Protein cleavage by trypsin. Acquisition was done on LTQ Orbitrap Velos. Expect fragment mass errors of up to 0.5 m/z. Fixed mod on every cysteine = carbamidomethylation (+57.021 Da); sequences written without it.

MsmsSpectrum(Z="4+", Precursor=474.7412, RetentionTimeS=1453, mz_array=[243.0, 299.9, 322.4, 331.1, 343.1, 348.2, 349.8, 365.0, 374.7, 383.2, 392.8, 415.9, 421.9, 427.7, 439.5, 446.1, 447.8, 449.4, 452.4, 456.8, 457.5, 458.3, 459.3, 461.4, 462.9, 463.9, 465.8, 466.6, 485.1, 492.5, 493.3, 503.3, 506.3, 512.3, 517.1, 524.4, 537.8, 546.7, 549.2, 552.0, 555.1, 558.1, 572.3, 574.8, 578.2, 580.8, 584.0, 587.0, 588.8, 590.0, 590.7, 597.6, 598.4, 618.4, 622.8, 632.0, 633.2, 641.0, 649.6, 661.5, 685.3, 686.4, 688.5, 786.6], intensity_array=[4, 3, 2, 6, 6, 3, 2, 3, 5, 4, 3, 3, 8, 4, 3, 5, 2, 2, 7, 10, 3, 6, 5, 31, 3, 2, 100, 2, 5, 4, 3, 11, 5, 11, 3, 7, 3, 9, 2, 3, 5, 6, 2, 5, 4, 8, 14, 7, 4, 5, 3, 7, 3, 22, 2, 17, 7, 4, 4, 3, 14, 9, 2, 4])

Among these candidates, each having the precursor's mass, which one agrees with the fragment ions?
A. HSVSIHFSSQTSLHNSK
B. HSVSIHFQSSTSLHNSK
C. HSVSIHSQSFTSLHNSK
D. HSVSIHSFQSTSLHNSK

HSVSIHSFQSTSLHNSK, option D. In terms of matched b and y ions, the counts are 22 for A, 21 for B, 23 for C and 25 for D.

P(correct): 99%
Fragment ions:
y11^2 618.4
b16^3 584.0
y6 685.3
b9-H2O^2 503.3
b9^2 512.3
b10-H2O^2 546.7
y4 485.1
y3 348.2